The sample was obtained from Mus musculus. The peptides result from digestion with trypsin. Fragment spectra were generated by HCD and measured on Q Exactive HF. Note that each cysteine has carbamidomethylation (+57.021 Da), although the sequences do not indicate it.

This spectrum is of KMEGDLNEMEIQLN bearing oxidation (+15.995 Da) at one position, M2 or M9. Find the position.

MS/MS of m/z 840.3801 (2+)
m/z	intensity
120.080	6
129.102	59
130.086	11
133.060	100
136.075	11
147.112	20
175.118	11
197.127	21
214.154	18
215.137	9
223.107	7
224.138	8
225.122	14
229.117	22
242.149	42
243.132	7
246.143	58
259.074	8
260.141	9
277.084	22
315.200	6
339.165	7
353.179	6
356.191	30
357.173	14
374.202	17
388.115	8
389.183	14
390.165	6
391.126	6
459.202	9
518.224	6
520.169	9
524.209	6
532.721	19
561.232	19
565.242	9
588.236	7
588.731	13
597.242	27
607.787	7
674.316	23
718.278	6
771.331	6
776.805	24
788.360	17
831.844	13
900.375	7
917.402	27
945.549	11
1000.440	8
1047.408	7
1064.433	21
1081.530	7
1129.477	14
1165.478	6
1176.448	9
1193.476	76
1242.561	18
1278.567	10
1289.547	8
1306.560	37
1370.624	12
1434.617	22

Localized to M9: KMEGDLNEM[+15.9949]EIQLN. There is a fit between b(5) at 561.232, b(6) at 674.316 and b(8) at 917.402 and M9, and none between b(5) at 561.232, b(6) at 674.316 and b(8) at 917.402 and M2.

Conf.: very high
Identified fragments:
133.06  y(1)
214.15  int. IQ-CO
215.14  int. EI-CO
225.12  int. EI-H2O
229.12  y(2)-NH3
242.15  int. IQ
243.13  int. EI
246.14  y(2)
259.07  int. EM[+15.9949]-H2O
260.14  b(2)
277.08  int. EM[+15.9949]
356.19  y(3)-H2O
357.17  y(3)-NH3
374.20  y(3)
389.18  b(3)
390.17  int. M[+15.9949]EI
391.13  int. NEM[+15.9949]
459.20  b(8)^2+
518.22  int. M[+15.9949]EIQ
520.17  int. NEM[+15.9949]E
524.21  b(9)-NH3^2+
532.72  b(9)^2+
561.23  b(5)
588.24  b(10)-H2O^2+
588.73  b(10)-NH3^2+
597.24  b(10)^2+
674.32  b(6)
771.33  b(7)-NH3
788.36  b(7)
900.38  b(8)-NH3
917.40  b(8)
1000.44  b(9)-CH4SO
1047.41  b(9)-NH3
1064.43  b(9)
1129.48  b(10)-CH4SO
1165.48  a(10)
1176.45  b(10)-NH3
1193.48  b(10)
1242.56  b(11)-CH4SO
1278.57  a(11)
1306.56  b(11)
1370.62  b(12)-CH4SO
1434.62  b(12)